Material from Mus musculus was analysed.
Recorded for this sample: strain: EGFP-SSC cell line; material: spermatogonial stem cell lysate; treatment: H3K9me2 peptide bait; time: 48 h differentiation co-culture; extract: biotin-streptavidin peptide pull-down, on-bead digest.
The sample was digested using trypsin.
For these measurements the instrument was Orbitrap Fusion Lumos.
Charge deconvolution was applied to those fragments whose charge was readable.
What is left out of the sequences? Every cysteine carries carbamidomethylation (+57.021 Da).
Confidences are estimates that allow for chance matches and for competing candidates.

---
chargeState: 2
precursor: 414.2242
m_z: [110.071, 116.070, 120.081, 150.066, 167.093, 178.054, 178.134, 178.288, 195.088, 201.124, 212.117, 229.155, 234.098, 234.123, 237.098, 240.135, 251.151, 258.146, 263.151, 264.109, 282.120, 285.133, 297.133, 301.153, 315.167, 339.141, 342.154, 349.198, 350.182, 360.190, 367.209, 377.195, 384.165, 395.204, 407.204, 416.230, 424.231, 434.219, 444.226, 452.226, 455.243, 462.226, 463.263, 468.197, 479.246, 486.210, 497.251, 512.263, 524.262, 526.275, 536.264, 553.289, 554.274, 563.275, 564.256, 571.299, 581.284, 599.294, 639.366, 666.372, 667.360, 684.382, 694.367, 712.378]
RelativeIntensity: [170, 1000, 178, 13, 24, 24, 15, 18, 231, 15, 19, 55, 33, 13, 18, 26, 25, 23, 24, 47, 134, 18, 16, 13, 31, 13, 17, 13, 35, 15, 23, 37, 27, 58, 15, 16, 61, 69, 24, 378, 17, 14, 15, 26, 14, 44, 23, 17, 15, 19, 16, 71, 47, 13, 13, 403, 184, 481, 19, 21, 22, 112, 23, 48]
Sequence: HGSLGFLP
Assignment confidence: 99%
Chemical formula: C39H58N10O10; Calculated mass: 826.4337 Da; Error: +0.1 ppm; Explained intensity: 82%; Bonds covered: 6 of 7; Protein: Large ribosomal subunit protein uL3 (Rpl3, P27659); Position in protein: 11-18; Observed mass: 826.434 Da; Termini: one end was not made by the enzyme
Ions assigned: H immonium (110.07); y1 (116.07); F immonium (120.08); a2 (167.09); b2 (195.09); int SL (201.12); y2 (229.16); int GSL-H2O (240.14); int GSL (258.15); b3-H2O (264.11); b3 (282.12); int GSLG (315.17); a4 (367.21); b4-H2O (377.20); b4 (395.20); a5 (424.23); b5-H2O (434.22); b5 (452.23); a6 (571.30); b6-H2O (581.28); b6 (599.29); a7 (684.38); b7-H2O (694.37); b7 (712.38)